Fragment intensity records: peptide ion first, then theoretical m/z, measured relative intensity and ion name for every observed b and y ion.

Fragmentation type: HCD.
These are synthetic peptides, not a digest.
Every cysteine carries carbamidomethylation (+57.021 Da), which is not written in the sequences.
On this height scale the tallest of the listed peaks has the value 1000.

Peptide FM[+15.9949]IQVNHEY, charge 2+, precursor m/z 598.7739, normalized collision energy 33
182.081   70 <y1>
295.111   1000 <b2>
311.124   20 <y2>
408.195   160 <b3>
443.716   50 <b7^2>
448.183   430 <y3>
508.237   40 <b8^2>
525.240   40 <y8^2>
536.254   60 <b4>
562.226   310 <y4>
635.322   40 <b5>
661.294   310 <y5>
749.365   30 <b6>
789.353   320 <y6>
886.424   60 <b7>
902.437   780 <y7>
1049.472   60 <y8>

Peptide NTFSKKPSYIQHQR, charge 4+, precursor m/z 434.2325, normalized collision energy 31
175.119   150 <y1>
216.098   150 <b2>
220.622   130 <y3^2>
284.651   30 <y4^2>
303.178   300 <y2>
341.193   110 <y5^2>
343.514   310 <y8^3>
386.212   40 <y9^3>
422.725   140 <y6^2>
428.911   70 <y10^3>
440.236   610 <y3>
457.921   340 <y11^3>
466.241   260 <y7^2>
506.944   700 <y12^3>
514.767   1000 <y8^2>
520.604   10 <b13^3>
540.627   300 <y13^3>
568.295   670 <y4>
578.293   20 <b5>
578.815   320 <y9^2>
583.814   10 <b10^2>
642.862   70 <y10^2>
681.379   210 <y5>
686.378   220 <y11^2>
759.912   20 <y12^2>
844.442   90 <y6>
931.474   120 <y7>
1028.527   200 <y8>
1156.622   10 <y9>

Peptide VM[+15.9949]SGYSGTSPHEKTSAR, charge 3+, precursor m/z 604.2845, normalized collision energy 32
175.119   20 <y1>
247.111   170 <b2>
333.188   20 <y3>
334.143   40 <b3>
391.165   10 <b4>
414.720   30 <y7^2>
434.236   40 <y4>
463.246   90 <y8^2>
506.762   40 <y9^2>
557.286   40 <y10^2>
562.331   60 <y5>
585.797   150 <y11^2>
629.313   330 <y12^2>
691.373   60 <y6>
710.844   150 <y13^2>
739.355   240 <y14^2>
782.871   1000 <y15^2>
828.432   30 <y7>
856.389   110 <y16^2>
925.485   150 <y8>
1012.517   50 <y9>
1113.565   10 <y10>
1170.586   40 <y11>
1257.618   20 <y12>

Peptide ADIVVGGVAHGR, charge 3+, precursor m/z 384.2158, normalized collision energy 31
175.119   60 <y1>
185.103   40 <y3^2>
187.071   120 <b2>
220.622   80 <y4^2>
232.140   90 <y2>
270.156   40 <y5^2>
298.667   100 <y6^2>
300.155   120 <b3>
327.178   380 <y7^2>
369.199   170 <y3>
376.712   190 <y8^2>
399.224   20 <b4>
426.246   20 <y9^2>
440.236   380 <y4>
539.305   50 <y5>
540.301   20 <y11^2>
596.326   160 <y6>
653.348   1000 <y7>
752.416   290 <y8>
851.485   50 <y9>

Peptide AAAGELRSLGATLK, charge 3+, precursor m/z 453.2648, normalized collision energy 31
143.081   230 <b2>
147.113   110 <y1>
214.119   20 <b3>
260.197   60 <y2>
361.245   20 <y3>
479.806   110 <y9^2>
489.303   20 <y5>
544.327   40 <y10^2>
572.838   370 <y11^2>
608.356   1000 <y12^2>
643.875   280 <y13^2>
689.419   10 <y7>

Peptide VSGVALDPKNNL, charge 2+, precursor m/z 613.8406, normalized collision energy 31
132.102   20 <y1>
187.108   160 <b2>
244.129   320 <b3>
246.145   20 <y2>
343.198   140 <b4>
360.188   30 <y3>
414.235   70 <b5>
488.283   50 <y4>
527.319   30 <b6>
548.293   10 <b11^2>
585.336   1000 <y5>
642.346   40 <b7>
700.362   190 <y6>
813.446   110 <y7>
884.484   300 <y8>
983.552   20 <y9>
1040.573   80 <y10>
1127.605   40 <y11>

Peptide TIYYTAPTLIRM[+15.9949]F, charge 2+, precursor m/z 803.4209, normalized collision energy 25
166.086   40 <y1>
215.139   260 <b2>
313.122   20 <y2>
378.202   240 <b3>
447.249   50 <y7^2>
469.223   130 <y3>
482.768   20 <y8^2>
533.292   30 <y9^2>
541.266   40 <b4>
582.307   30 <y4>
614.823   30 <y10^2>
642.313   40 <b5>
696.355   130 <y11^2>
713.350   70 <b6>
796.439   20 <y6>
893.491   1000 <y7>
911.451   20 <b8>
964.528   350 <y8>
1065.576   430 <y9>
1228.639   230 <y10>
1391.703   170 <y11>